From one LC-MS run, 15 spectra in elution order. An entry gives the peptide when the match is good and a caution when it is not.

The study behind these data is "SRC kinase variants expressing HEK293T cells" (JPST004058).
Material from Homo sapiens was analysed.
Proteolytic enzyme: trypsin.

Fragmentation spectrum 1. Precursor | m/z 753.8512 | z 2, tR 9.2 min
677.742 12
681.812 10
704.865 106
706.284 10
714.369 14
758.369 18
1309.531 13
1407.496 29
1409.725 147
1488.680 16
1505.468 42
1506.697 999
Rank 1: RKAS[+79.9663]PEPEGEAAGK
Probability: 0.60
Close rivals: something else (prob. 0.40)
Assigned peaks: precursor-H3PO4 2+ 704.87 | y8 758.37 | precursor 1506.70

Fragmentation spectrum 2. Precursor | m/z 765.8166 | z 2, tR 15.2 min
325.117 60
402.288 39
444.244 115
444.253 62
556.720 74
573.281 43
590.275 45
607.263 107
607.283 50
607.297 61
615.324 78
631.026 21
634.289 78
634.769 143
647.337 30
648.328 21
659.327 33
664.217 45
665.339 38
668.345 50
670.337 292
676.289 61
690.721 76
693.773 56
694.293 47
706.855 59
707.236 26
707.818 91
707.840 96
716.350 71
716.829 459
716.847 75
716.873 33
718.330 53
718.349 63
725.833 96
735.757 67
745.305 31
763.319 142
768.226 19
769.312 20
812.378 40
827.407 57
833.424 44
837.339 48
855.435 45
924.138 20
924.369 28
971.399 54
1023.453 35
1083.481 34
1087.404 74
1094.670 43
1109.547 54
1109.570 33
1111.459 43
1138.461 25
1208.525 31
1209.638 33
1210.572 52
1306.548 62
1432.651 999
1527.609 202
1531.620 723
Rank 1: RS[+79.9663]PSVSS[+79.9663]PEPAEK
Probability: 0.95
Assigned peaks: y4 444.24 | y5 573.28 | b5 607.26 | y6 670.34 | b6-H2O 676.29 | b6 694.29 | precursor-H3PO4 2+ 716.83 | b7-H3PO4 763.32 | y7 837.34 | y8 924.37 | y9 1023.45 | b9 1087.40 | y11-H3PO4 1109.55

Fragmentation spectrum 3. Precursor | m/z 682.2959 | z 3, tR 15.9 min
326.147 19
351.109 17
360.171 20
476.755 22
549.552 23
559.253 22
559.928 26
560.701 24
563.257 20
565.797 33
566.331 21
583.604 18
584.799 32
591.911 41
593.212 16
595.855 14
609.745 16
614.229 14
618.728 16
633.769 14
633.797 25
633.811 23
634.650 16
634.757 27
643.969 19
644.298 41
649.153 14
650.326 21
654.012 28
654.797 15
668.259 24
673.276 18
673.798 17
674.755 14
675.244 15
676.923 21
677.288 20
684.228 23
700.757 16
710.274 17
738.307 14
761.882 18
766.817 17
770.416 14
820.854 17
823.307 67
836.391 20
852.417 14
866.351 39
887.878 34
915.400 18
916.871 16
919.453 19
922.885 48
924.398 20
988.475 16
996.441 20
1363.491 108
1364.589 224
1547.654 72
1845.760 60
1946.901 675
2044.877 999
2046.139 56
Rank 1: SLAKPET[+79.9663]DKEQDSEMEK
Probability: 0.85
Close rivals: something else (prob. 0.15)
Assigned peaks: b9-H3PO4 2+ 476.76 | y14 3+ 591.91 | y11 2+ 710.27 | y6 738.31 | y13 2+ 823.31 | b15-H3PO4 2+ 836.39 | y7 866.35 | y15 2+ 922.89 | y13-H3PO4 1547.65 | precursor 2044.88

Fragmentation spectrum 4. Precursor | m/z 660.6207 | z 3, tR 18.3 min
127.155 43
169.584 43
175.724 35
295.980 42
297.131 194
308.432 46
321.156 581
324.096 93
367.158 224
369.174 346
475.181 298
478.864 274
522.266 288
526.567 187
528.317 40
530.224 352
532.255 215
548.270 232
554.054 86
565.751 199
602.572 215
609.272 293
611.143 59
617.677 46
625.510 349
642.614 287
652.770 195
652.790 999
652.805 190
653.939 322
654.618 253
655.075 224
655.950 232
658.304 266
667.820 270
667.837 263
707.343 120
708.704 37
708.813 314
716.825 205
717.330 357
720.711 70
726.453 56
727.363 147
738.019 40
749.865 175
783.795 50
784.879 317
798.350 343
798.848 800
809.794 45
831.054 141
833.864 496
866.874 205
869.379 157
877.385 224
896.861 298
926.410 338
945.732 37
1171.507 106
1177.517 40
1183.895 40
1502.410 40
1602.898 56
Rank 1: EPSAYQSSTRSPS[+79.9663]PYSR
Probability: 0.70
Close rivals: EPSAYQSSTRS[+79.9663]PSPYSR (prob. 0.20); EPSAYQSSTRSPSPY[+79.9663]SR (prob. 0.05)
The fragments leave the site open.
Assigned peaks, taking the likeliest candidate: b4-H2O 367.16 | y4 522.27 | b5-H2O 530.22 | y9 2+ 565.75 | y10 2+ 609.27 | y11 2+ 652.79 | precursor-H2O 3+ 654.62 | y12-H3PO4 2+ 667.82 | y12 2+ 716.83 | y12 2+ 13C 717.33 | y14-H3PO4 2+ 784.88 | y13 2+ 798.35 | y14 2+ 833.86 | y15 2+ 877.39 | b11-NH3 1177.52

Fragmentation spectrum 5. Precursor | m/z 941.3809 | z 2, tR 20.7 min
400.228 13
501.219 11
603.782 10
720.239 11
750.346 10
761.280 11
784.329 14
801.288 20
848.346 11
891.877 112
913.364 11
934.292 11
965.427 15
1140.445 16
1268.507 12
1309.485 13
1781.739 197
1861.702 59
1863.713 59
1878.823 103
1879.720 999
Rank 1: GEELGGAEGDTSS[+79.9663]PDPAGR
Probability: 0.40
Close rivals: GEELGGAEGDTS[+79.9663]SPDPAGR (prob. 0.10); GEELGGAEGDT[+79.9663]SSPDPAGR (prob. 0.05); something else (prob. 0.45)
The fragments leave the site open.
Assigned peaks, taking the likeliest candidate: y4 400.23 | y17 2+ 848.35

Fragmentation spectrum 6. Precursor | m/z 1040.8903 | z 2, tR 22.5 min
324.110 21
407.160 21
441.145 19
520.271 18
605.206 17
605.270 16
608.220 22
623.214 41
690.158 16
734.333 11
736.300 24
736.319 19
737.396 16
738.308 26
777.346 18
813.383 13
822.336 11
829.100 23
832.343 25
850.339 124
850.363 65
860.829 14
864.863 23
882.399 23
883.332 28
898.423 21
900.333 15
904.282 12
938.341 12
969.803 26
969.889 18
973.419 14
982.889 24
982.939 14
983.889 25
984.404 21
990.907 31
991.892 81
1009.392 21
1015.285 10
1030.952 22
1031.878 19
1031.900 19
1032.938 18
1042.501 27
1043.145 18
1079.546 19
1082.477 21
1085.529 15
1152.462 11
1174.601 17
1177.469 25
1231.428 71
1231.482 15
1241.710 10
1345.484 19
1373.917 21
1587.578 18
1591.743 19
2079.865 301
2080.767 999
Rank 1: M[+15.9949]SMQELNPETS[+79.9663]TDC[+57.0215]DAR
Probability: 0.45
Close rivals: M[+15.9949]SMQELNPETST[+79.9663]DC[+57.0215]DAR (prob. 0.30); MSM[+15.9949]QELNPETS[+79.9663]TDC[+57.0215]DAR (prob. 0.15)
The fragments leave the site open.
Assigned peaks, taking the likeliest candidate: b5-H2O 605.21 | b5 623.21 | b6 736.30 | b7-H2O 832.34 | b7 850.34 | y7 904.28 | precursor-H3PO4 2+ 991.89 | precursor-H2O 2+ 1031.88 | b10 1177.47 | y10 1231.43 | y11 1345.48 | y13 1587.58 | precursor 2080.77

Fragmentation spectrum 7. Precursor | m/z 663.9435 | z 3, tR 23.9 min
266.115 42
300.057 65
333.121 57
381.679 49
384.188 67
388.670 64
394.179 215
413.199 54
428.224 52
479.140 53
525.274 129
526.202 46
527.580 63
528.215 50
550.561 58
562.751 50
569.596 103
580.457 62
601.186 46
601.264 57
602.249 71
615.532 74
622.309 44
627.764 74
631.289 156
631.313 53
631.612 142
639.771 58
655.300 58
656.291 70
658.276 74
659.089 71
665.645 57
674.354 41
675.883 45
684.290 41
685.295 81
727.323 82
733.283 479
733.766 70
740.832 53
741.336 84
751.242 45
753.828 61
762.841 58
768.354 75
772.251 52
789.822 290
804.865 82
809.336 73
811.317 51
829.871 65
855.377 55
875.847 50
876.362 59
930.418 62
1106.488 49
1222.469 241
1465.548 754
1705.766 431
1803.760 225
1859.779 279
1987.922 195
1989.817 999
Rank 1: EGPGALGGEPS[+79.9663]PPTHS[+79.9663]PSR
Probability: 0.45
Close rivals: EGPGALGGEPSPPT[+79.9663]HS[+79.9663]PSR (prob. 0.20); EGPGALGGEPS[+79.9663]PPTHSPS[+79.9663]R (prob. 0.10); EGPGALGGEPSPPT[+79.9663]HSPS[+79.9663]R (prob. 0.05)
The fragments leave the site open.
Assigned peaks, taking the likeliest candidate: b3-H2O 266.12 | b5-H2O 394.18 | y4-H3PO4 428.22 | b6 525.27 | y4 526.20 | y10-H3PO4 2+ 562.75 | precursor-H3PO4 3+ 631.29 | precursor-NH3 3+ 658.28 | y13-H3PO4 2+ 684.29 | y13 2+ 733.28 | y14-H3PO4 2+ 740.83 | y14-H3PO4 2+ 13C 741.34 | b9 768.35 | y14 2+ 789.82 | y16-H3PO4 2+ 804.87 | y10 1222.47 | y13 1465.55 | y17-H3PO4 1705.77 | y17 1803.76 | precursor 1989.82

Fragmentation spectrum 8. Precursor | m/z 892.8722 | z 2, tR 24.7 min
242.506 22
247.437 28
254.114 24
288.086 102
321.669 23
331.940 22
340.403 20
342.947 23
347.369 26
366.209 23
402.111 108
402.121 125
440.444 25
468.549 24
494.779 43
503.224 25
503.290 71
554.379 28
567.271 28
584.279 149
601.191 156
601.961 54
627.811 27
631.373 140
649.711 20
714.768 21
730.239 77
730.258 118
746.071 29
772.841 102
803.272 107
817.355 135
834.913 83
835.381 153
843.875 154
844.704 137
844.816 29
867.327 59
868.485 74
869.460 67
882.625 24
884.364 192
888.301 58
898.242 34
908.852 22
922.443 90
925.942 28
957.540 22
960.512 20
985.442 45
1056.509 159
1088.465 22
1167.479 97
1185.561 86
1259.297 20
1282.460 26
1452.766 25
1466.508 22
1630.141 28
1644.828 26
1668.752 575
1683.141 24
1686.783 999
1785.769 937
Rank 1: [-17.0265]-QEC[+57.0215]EAEASS[+79.9663]VKNELK
Probability: 0.85
Close rivals: [-17.0265]-QEC[+57.0215]EAEAS[+79.9663]SVKNELK (prob. 0.05)
The fragments leave the site open.
Assigned peaks, taking the likeliest candidate: y4 503.29 | y10-NH3 2+ 584.28 | b5 601.19 | y5 631.37 | b6 730.24 | y13 2+ 772.84 | precursor-H3PO4 2+ 843.88 | precursor-NH3 2+ 884.36 | b8 888.30 | y9-H3PO4 957.54 | b11 1282.46

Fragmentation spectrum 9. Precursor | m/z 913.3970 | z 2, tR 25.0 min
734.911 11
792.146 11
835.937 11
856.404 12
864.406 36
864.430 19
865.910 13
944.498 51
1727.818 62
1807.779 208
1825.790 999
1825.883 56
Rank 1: ERDGEQS[+79.9663]PNVSLMQR
Probability: 0.60
Close rivals: something else (prob. 0.40)
Assigned peaks: precursor-H3PO4 2+ 864.41 | y8 944.50 | precursor 1825.79

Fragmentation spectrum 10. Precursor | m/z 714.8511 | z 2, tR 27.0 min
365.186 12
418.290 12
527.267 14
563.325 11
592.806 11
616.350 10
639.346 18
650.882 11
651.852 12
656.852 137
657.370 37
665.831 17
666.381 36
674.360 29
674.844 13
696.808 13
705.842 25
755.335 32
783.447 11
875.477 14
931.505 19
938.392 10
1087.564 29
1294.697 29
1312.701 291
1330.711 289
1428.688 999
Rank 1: RFIQELSGSS[+79.9663]PK
Probability: 0.55
Close rivals: RFIQELSGS[+79.9663]SPK (prob. 0.35); something else (prob. 0.10)
The fragments leave the site open.
Assigned peaks, taking the likeliest candidate: b11-H3PO4 2+ 592.81 | b5 674.36 | precursor-H2O 2+ 705.84 | y7 755.34 | b8 931.51 | b10-H3PO4 1087.56 | precursor 1428.69

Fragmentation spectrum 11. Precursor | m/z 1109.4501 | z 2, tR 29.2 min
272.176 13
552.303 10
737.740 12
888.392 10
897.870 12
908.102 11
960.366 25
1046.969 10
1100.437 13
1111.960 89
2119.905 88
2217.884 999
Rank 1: HSMGPGGYGDNLGGGQMYS[+79.9663]PR
Probability: 0.40
Close rivals: HS[+79.9663]MGPGGYGDNLGGGQMYSPR (prob. 0.05); HSMGPGGY[+79.9663]GDNLGGGQMYSPR (prob. 0.05); something else (prob. 0.50)
The fragments leave the site open.
Assigned peaks, taking the likeliest candidate: y2 272.18 | precursor-H2O 2+ 1100.44 | precursor 2217.88

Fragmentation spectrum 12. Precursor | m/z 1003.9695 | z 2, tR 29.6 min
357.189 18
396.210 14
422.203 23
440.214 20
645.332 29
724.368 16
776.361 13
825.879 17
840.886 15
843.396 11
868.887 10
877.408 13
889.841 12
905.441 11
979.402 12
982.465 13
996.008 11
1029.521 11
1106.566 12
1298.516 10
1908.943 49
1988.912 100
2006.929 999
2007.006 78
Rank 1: TPASTPVSGT[+79.9663]PQASPMIER
Probability: 0.20
Close rivals: TPASTPVSGTPQAS[+79.9663]PMIER (prob. 0.15); TPAST[+79.9663]PVSGTPQASPMIER (prob. 0.10); TPASTPVS[+79.9663]GTPQASPMIER (prob. 0.10); something else (prob. 0.45)
The fragments leave the site open.
Assigned peaks, taking the likeliest candidate: b5-H2O 440.21 | y5 645.33 | y15 2+ 825.88 | b10 979.40 | b12-H3PO4 1106.57 | precursor 2006.93

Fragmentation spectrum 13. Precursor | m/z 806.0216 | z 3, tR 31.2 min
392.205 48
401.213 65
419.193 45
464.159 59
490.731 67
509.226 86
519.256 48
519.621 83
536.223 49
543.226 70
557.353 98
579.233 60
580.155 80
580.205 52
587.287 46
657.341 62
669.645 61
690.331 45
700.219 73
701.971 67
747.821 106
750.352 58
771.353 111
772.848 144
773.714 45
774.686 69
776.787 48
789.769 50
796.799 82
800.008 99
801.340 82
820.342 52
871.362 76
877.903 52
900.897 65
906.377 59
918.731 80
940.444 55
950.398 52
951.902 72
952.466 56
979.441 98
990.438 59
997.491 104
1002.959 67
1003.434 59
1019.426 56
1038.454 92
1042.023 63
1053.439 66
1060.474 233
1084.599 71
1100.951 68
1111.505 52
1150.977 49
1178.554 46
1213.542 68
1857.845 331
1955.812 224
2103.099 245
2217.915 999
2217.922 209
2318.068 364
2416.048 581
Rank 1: VVDFGSATYDDEHHS[+79.9663]TLVSTR
Probability: 0.55
Close rivals: VVDFGSATYDDEHHST[+79.9663]LVSTR (prob. 0.20); VVDFGSATYDDEHHSTLVS[+79.9663]TR (prob. 0.10); something else (prob. 0.15)
The fragments leave the site open.
Assigned peaks, taking the likeliest candidate: internal-VDFG 419.19 | y8 2+ 490.73 | b6-H2O 587.29 | y13-H3PO4 2+ 771.35 | precursor-H2O 3+ 800.01 | y13 2+ 820.34 | y15 2+ 906.38 | b9 940.44 | y18-H3PO4 2+ 1002.96 | y19-H3PO4 2+ 1060.47 | y19-NH3 2+ 1100.95 | y17-H3PO4 1857.85 | y17 1955.81 | y19 2217.92 | precursor 2416.05

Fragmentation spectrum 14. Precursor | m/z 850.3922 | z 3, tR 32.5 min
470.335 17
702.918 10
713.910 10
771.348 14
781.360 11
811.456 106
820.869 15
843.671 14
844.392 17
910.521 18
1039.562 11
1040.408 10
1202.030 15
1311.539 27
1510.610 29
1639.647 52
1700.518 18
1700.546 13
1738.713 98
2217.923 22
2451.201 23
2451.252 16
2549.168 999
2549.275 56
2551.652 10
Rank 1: KVSGDSS[+79.9663]HTETTAEEVPEDPLLK
Probability: 0.10
Close rivals: KVSGDS[+79.9663]SHTETTAEEVPEDPLLK (prob. 0.10); KVSGDSSHTETT[+79.9663]AEEVPEDPLLK (prob. 0.10); KVS[+79.9663]GDSSHTETTAEEVPEDPLLK (prob. 0.10); something else (prob. 0.60)
The fragments leave the site open.
Assigned peaks, taking the likeliest candidate: y4 470.34 | b15-H3PO4 2+ 771.35 | y7 811.46 | b16-H3PO4 2+ 820.87 | precursor-H2O 3+ 844.39 | y8 910.52 | y9 1039.56 | b19 2+ 1040.41 | b22 2+ 1202.03 | b14 1510.61 | b15 1639.65 | b16 1738.71 | y20-NH3 2217.92 | precursor 2549.17

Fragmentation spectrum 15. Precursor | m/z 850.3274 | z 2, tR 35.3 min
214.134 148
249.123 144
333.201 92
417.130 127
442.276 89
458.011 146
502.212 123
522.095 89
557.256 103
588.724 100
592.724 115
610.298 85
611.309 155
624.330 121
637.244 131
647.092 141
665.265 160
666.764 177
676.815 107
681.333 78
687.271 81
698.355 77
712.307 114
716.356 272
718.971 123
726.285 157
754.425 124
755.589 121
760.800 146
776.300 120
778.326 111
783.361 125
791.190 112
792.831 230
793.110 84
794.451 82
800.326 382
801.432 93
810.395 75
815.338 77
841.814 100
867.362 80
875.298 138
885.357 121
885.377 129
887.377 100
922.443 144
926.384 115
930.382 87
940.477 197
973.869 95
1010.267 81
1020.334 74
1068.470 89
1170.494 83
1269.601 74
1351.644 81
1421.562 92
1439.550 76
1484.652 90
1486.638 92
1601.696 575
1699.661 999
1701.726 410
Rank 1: TFSS[+79.9663]EEEEANYWK
Probability: 0.50
Close rivals: TFS[+79.9663]SEEEEANYWK (prob. 0.35)
The fragments leave the site open.
Assigned peaks, taking the likeliest candidate: b2 249.12 | y4 610.30 | y5 681.33 | y11 2+ 726.29 | precursor-NH3 2+ 841.81 | y8 1068.47 | precursor 1699.66